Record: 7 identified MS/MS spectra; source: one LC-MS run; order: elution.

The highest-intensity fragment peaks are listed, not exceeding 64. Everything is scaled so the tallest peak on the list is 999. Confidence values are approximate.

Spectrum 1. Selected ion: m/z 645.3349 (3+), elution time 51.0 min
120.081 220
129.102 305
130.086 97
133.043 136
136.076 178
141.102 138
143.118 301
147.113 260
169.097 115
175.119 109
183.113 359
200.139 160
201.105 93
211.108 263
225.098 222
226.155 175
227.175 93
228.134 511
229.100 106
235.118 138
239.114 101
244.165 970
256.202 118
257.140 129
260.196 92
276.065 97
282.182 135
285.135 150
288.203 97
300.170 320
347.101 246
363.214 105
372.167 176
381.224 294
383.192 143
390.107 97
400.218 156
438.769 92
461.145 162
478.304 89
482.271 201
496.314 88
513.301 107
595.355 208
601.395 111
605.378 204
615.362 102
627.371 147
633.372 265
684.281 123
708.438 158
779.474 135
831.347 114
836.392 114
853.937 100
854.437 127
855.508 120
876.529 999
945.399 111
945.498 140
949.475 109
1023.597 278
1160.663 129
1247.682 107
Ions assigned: 147.113: y1 +K; 244.165: y2 +P; 381.224: y3 +H; 482.271: y4 +T; 595.355: y5 +L; 708.438: y6 +L; 779.474: y7 +A; 876.529: y8 +P; 438.769: y8²⁺; 1023.597: y9 +F; 1160.663: y10 +H; 1247.682: y11 +S; 853.937: y15²⁺; 228.134: b2 +LN; 129.102: y1-H2O; 130.086: y1-NH3; 226.155: y2-H2O; 363.214: y3-H2O; 211.108: b2-NH3; 200.139: a2; 141.102: PA-CO internal; 169.097: PA internal; 225.098: SH internal; 227.175: LL internal; 235.118: HP internal; 239.114: TH internal; 257.140: HF-CO internal; 276.065: C(cam)D internal; 282.182: PAL internal; 285.135: HF internal; 347.101: C(cam)DA internal; 372.167: SHF internal; 390.107: NC(cam)D internal; 461.145: NC(cam)DA internal; 496.314: PALLT internal; 633.372: PALLTH internal; 120.081: imm(F); 133.043: imm(C(cam)); 854.437: y15²⁺ M+1
Possible peptides:
- LNC(cam)DALSHFPALLTHPK (0.99)
Molecular formula: C87H136N24O24S | Share of listed intensity explained: 70% | Protein's organism: Homo sapiens | Observed mass: 1932.983 Da

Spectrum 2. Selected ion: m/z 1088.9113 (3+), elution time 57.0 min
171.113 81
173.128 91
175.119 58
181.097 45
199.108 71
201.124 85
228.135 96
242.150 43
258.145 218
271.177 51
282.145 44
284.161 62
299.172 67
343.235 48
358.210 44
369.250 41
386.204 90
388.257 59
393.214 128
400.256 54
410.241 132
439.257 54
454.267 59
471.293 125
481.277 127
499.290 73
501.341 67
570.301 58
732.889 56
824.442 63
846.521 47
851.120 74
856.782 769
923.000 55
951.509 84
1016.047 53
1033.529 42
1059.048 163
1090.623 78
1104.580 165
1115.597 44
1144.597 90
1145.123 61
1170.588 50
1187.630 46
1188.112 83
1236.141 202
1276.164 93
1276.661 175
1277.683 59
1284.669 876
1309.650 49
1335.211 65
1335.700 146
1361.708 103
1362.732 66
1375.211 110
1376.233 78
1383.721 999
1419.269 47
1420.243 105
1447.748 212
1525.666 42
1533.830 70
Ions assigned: 175.119: y1 +R; 1104.580: y11; 923.000: y17²⁺; 951.509: y18²⁺ +G; 1059.048: y20²⁺ +SQ; 1115.597: y21²⁺ +L; 1236.141: y24²⁺ +PSG; 1284.669: y25²⁺ +P; 1383.721: y27²⁺ +PT; 1447.748: y29²⁺ +GA; 201.124: b2 +SL; 258.145: b3 +G; 499.290: b6 +LGA; 1276.164: y25-NH3²⁺; 1375.211: y27-NH3²⁺; 410.241: b5-H2O; 481.277: b6-H2O; 173.128: a2; 471.293: a6; 171.113: LG internal; 181.097: PT-H2O internal; 199.108: PT internal; 228.135: GLG internal; 242.150: LGA internal; 282.145: PPS internal; 299.172: GLGA internal; 386.204: GLSQ internal; 393.214: PTPP internal; 1276.661: y25-NH3²⁺ M+1
Possible peptides:
- SLGLGAPTPPSGLSQGPTSWLRPPPTSPGPQAR (0.90)
Molecular formula: C145H230N42O44 | Share of listed intensity explained: 62% | Protein's organism: Homo sapiens | Observed mass: 3263.712 Da

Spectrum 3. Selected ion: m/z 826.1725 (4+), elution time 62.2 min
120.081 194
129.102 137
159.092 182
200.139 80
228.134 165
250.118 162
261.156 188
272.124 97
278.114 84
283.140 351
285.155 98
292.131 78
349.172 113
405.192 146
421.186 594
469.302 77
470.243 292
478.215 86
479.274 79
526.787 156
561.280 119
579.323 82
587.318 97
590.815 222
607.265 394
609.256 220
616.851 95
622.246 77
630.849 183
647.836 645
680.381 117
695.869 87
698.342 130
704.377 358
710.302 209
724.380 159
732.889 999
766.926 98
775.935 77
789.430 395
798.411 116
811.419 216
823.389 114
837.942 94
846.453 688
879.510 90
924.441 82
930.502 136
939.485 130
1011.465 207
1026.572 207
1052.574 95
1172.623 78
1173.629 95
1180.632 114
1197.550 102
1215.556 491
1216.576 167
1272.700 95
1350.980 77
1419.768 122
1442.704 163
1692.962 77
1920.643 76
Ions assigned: 349.172: y3 +SDK; 478.215: y4 +E; 609.256: y5 +M; 710.302: y6 +T; 823.389: y7 +L; 924.441: y8 +T; 1011.465: y9 +S; 1215.556: y11 +GF; 1442.704: y13 +NI; 561.280: b4; 698.342: b5 +H; 811.419: b6 +L; 939.485: b7 +Q; 470.243: b7²⁺; 1052.574: b8 +L; 526.787: b8²⁺; 1180.632: b9 +Q; 590.815: b9²⁺; 647.836: b10²⁺ +N; 704.377: b11²⁺ +L; 732.889: b12²⁺ +G; 789.430: b13²⁺ +I; 846.453: b14²⁺ +N; 930.502: b16²⁺ +PA; 129.102: y1-H2O; 1197.550: y11-H2O; 695.869: b11-NH3²⁺; 724.380: b12-NH3²⁺; 837.942: b14-NH3²⁺; 200.139: NL-CO internal; 228.134: NL internal; 283.140: NPA internal; 285.155: NLG internal; 292.131: GFS internal; 120.081: imm(F)
Possible peptides:
- RFQEHLQLQNLGINPANIGFSTLTMESDK (0.99)
Molecular formula: C144H229N41O46S | Share of listed intensity explained: 66% | Protein's organism: Homo sapiens | Observed mass: 3300.661 Da

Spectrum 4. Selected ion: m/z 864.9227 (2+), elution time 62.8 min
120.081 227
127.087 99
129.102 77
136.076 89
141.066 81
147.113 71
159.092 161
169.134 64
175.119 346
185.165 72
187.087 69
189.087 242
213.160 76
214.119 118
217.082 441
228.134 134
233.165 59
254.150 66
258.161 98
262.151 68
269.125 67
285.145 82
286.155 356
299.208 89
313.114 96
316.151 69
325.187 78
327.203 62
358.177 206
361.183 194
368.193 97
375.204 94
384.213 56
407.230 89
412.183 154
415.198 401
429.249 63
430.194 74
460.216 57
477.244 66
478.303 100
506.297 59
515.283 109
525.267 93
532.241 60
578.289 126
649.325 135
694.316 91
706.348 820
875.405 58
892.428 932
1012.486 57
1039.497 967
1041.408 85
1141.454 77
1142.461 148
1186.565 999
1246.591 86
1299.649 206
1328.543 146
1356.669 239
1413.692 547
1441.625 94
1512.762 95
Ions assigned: 175.119: y1 +R; 262.151: y2 +S; 477.244: y4 +NT; 578.289: y5 +T; 649.325: y6 +A; 706.348: y7 +G; 892.428: y8 +W; 1039.497: y9 +F; 1186.565: y10 +F; 1299.649: y11 +L; 1356.669: y12 +G; 1413.692: y13 +G; 1512.762: y14 +V; 217.082: b2 +SE; 316.151: b3 +V; 430.194: b5 +GG; 460.216: y4-NH3; 875.405: y8-NH3; 412.183: b5-H2O; 525.267: b6-H2O; 189.087: a2; 214.119: VGG internal; 228.134: GGL internal; 327.203: VGGL internal; 375.204: GGLF internal; 120.081: imm(F); 159.092: imm(W)
Possible peptides:
- SEVGGLFFWGATNTSR (0.99)
Molecular formula: C78H113N21O24 | Share of listed intensity explained: 66% | Protein's organism: Homo sapiens | Observed mass: 1727.831 Da

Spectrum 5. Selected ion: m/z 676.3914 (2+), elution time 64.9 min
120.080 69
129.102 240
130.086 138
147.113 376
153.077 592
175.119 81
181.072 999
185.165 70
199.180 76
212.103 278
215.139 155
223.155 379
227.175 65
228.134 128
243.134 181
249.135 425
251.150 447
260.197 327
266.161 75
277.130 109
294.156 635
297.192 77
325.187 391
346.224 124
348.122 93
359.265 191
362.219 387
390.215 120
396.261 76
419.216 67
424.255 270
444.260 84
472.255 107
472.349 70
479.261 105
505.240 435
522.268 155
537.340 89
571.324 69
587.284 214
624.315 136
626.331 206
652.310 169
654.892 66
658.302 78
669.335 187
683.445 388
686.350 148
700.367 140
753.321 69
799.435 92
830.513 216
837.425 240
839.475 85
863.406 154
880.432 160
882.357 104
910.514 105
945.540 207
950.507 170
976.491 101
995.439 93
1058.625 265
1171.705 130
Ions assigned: 147.113: y1 +K; 260.197: y2 +I; 359.265: y3 +V; 472.349: y4 +I; 683.445: y6 +PN; 830.513: y7 +F; 945.540: y8 +D; 1058.625: y9 +L; 1171.705: y10 +L; 181.072: b1 +(carb)-H; 294.156: b2 +L; 522.268: b4 +LD; 669.335: b5 +F; 880.432: b7 +PN; 129.102: y1-H2O; 130.086: y1-NH3; 863.406: b7-NH3; 976.491: b8-NH3; 153.077: a1; 266.161: a2; 199.180: LL-CO internal; 212.103: PN internal; 227.175: LL internal; 228.134: NI internal; 325.187: PNI internal; 424.255: PNIV internal; 472.255: FPNI internal; 537.340: PNIVI internal; 120.080: imm(F)
Possible peptides:
- (carb)-HLLDFPNIVIK (0.99)
Molecular formula: C64H102N16O16 | Share of listed intensity explained: 56% | Protein's organism: Homo sapiens | Observed mass: 1350.768 Da

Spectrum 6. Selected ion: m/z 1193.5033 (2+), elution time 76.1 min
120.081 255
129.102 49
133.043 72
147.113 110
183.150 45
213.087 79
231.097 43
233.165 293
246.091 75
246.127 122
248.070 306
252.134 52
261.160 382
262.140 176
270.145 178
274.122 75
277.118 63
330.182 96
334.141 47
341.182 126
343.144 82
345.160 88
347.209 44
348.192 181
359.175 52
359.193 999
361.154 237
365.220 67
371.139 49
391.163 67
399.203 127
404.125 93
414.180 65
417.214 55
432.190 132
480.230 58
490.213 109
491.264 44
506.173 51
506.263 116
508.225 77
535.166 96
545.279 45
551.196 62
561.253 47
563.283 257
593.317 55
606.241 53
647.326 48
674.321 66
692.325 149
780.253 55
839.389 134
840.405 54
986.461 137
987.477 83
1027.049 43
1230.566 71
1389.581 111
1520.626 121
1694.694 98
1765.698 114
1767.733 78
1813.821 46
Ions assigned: 147.113: y1 +K; 262.140: y2 +D; 359.193: y3 +P; 506.263: y4 +F; 563.283: y5 +G; 692.325: y6 +E; 839.389: y7 +F; 986.461: y8 +F; 1389.581: y11 +C(cam)NE; 1520.626: y12 +M; 1694.694: b13; 129.102: y1-H2O; 341.182: y3-H2O; 545.279: y5-H2O; 674.321: y6-H2O; 334.141: FEG internal; 343.144: LSC(cam)-H2O internal; 345.160: C(cam)IA internal; 361.154: LSC(cam) internal; 391.163: NEF internal; 404.125: C(cam)NE internal; 432.190: SC(cam)IA internal; 535.166: MC(cam)NE internal; 551.196: C(cam)NEF internal; 120.081: imm(F); 133.043: imm(C(cam))
Possible peptides:
- (carb)-FLSC(cam)IAMMC(cam)NEFFEGFPDK (0.99)
Molecular formula: C106H152N24O31S4 | Share of listed intensity explained: 53% | Protein's organism: Homo sapiens | Observed mass: 2384.992 Da

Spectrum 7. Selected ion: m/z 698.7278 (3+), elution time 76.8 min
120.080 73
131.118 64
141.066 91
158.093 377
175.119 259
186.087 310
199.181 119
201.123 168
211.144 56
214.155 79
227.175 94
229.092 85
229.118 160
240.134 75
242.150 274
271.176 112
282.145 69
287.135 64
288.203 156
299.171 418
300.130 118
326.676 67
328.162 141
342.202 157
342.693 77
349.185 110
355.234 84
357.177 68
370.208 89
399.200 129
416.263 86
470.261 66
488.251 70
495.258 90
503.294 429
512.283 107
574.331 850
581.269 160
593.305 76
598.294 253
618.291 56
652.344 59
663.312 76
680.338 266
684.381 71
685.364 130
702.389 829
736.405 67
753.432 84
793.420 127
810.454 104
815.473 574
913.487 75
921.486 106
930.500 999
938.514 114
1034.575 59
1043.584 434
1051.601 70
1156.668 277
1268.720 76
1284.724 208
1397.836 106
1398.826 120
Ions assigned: 175.119: y1 +R; 288.203: y2 +L; 416.263: y3 +Q; 503.294: y4 +S; 574.331: y5 +A; 702.389: y6 +Q; 815.473: y7 +I; 930.500: y8 +D; 1043.584: y9 +L; 1156.668: y10 +L; 1284.724: y11 +Q; 186.087: b2 +NA; 299.171: b3 +L; 370.208: b4 +A; 598.294: b6 +NN; 810.454: b8 +VL; 684.381: y6-H2O; 685.364: y6-NH3; 342.693: y6-H2O²⁺; 282.145: b3-NH3; 581.269: b6-NH3; 680.338: b7-NH3; 793.420: b8-NH3; 921.486: b9-NH3; 158.093: a2; 271.176: a3; 199.181: LL-CO internal; 201.123: LD-CO internal; 214.155: LQ-CO internal; 227.175: LL internal; 229.092: NN internal; 229.118: LD internal; 242.150: LQ internal; 287.135: QAS internal; 300.130: ANN internal; 328.162: NNV internal; 342.202: LLD internal; 355.234: LQL internal; 357.177: DIQ internal; 399.200: ANNV internal; 470.261: QLLD internal
Possible peptides:
- NALANNVLQLLDIQASQLR (0.99)
Molecular formula: C90H156N28O29 | Share of listed intensity explained: 84% | Protein's organism: Homo sapiens | Observed mass: 2093.162 Da

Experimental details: Taxonomy: Homo sapiens. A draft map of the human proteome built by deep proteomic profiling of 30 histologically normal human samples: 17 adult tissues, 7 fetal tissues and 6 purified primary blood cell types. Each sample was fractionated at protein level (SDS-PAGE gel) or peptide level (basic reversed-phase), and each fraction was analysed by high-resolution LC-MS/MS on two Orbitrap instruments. Sample conditions: clinical group: histologically normal; time: adult; material: monocytes; extract: basic reversed-phase peptide fractionation; method: basic reversed-phase fractionation, LTQ Orbitrap Elite; fraction: 05. The fragmentation method was HCD.